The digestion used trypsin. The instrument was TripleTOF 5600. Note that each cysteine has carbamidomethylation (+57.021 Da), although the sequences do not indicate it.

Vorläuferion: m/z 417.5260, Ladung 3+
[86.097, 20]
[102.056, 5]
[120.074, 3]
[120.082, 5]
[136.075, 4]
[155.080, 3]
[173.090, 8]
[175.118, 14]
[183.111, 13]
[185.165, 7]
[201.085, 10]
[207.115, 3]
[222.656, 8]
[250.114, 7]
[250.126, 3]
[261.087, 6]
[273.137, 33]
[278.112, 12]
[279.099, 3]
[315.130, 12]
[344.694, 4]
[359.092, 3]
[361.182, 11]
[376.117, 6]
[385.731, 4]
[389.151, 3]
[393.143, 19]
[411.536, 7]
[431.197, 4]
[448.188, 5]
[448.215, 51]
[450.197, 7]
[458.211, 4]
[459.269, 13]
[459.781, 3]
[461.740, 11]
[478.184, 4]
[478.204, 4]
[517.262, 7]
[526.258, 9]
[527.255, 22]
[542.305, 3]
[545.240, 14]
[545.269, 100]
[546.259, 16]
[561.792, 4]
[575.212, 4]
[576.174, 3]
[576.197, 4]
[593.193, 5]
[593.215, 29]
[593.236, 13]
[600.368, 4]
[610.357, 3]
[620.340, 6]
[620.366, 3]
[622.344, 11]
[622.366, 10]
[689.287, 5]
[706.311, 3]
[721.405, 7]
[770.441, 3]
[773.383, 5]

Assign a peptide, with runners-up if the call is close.
AENYDIPSADR
Match confidence: 0.99

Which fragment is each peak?
86.097 is immonium L/I, 102.056 is immonium E, 136.075 is immonium Y, 173.090 is a(2)+, 175.118 is y(1)+, 201.085 is b(2)+, 273.137 is y(5)++, 278.112 is internal-NY, 279.099 is internal-YD, 315.130 is b(3)+, 361.182 is y(3)+, 393.143 is internal-NYD, 448.215 is y(4)+, 450.197 is a(4)+, 478.184 is b(4)+, 527.255 is y(5)-H2O+, 545.269 is y(5)+, 575.212 is b(5)-H2O+, 576.197 is b(5)-NH3+, 593.215 is b(5)+, 689.287 is b(6)-NH3+, 706.311 is b(6)+, 773.383 is y(7)+

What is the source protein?
Ubiquitin-like modifier-activating enzyme 1 (UBA1, P22314), residues 870 to 880.